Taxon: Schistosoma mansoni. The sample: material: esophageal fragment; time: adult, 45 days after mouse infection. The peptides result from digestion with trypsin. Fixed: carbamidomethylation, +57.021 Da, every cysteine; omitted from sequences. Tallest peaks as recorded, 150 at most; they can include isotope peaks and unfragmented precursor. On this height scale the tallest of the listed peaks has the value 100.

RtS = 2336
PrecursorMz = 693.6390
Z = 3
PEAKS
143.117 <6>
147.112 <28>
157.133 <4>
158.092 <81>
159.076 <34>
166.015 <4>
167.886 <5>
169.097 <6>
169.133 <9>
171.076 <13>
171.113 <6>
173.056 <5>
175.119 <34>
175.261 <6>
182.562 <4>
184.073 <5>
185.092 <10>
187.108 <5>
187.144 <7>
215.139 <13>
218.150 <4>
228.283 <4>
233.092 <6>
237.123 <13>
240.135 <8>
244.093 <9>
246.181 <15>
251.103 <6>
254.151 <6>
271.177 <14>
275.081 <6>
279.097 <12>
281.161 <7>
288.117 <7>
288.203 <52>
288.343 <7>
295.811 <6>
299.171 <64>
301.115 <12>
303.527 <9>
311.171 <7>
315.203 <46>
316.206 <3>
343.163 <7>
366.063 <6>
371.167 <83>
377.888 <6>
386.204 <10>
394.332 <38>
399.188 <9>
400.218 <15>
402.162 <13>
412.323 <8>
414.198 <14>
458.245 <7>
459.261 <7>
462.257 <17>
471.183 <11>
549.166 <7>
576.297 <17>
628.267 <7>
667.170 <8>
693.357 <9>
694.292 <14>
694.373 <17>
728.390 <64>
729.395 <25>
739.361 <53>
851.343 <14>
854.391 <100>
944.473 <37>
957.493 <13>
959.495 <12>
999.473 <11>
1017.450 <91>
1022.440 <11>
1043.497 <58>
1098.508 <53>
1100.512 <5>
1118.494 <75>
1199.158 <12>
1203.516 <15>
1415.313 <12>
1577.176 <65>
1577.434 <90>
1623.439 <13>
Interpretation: NAITGENCTTYDYNSEVK (0.99)
Molecular formula: C86H131N23O35S; Calculated mass: 2077.8899 Da; Bond coverage: 10 of 17; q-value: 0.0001; Taxon: Schistosoma mansoni; Precursor neutral mass: 2077.895 Da
Fragment assignments: 147.112: y1; 158.092: a2; 246.181: y2; 271.177: a3; 281.161: b3-H2O; 288.117: int TGE; 299.171: b3; 301.115: int GEN; 400.218: b4; 402.162: int TGEN; 462.257: y4; 576.297: y5; 739.361: y6; 854.391: y7; 1017.450: y8; 1118.494: y9